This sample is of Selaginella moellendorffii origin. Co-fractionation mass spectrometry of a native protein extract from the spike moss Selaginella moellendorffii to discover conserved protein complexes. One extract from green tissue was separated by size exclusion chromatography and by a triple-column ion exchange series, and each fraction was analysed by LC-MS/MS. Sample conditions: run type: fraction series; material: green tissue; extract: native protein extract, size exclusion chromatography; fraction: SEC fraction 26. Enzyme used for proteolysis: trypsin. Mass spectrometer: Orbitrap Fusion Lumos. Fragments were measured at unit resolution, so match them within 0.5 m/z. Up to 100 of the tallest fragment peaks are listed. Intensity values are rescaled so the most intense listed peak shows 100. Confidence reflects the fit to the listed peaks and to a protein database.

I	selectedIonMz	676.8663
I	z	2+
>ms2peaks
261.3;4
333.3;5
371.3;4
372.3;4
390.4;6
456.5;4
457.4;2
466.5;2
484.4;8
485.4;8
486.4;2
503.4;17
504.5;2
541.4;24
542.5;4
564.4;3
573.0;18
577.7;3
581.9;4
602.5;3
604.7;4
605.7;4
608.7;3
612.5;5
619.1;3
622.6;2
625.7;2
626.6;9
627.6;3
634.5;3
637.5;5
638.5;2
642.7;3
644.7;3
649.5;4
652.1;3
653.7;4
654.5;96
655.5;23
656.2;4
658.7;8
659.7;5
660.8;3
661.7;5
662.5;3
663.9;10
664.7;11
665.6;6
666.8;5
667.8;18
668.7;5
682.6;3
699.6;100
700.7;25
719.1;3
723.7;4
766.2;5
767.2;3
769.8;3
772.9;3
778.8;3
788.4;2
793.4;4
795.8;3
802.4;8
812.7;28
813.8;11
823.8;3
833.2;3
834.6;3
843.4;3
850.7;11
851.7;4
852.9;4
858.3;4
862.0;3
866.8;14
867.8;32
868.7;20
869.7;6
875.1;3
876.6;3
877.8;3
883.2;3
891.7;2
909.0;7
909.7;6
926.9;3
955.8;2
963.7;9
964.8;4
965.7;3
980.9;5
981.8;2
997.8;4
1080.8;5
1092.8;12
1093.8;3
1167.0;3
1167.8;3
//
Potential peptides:
1. [-17.0265]-QPFGQIPVLENK (high)
Modified residues: cyclisation to pyroglutamate on the N-terminus
Chemical formula: C63H97N15O18
Calculated mass: 1351.7136 Da
Intensity explained: 55%
Organism: Selaginella moellendorffii
Neutral mass: 1351.718 Da
Fragment matches: 261.3 (y2) | 372.3 (y3-H2O) | 390.4 (y3) | 503.4 (y4) | 504.5 (y4 iso1) | 541.4 (b5) | 542.5 (b5 iso1) | 573.0 (y10^2) | 602.5 (y5) | 637.5 (b6-NH3) | 638.5 (b6-NH3 iso1) | 654.5 (b6) | 655.5 (b6 iso1) | 667.8 (precursor-H2O^2) | 699.6 (y6) | 700.7 (y6 iso1) | 812.7 (y7) | 813.8 (y7 iso1) | 850.7 (b8) | 851.7 (b8 iso1) | 963.7 (b9) | 964.8 (b9 iso1) | 997.8 (y9) | 1092.8 (b10) | 1093.8 (b10 iso1)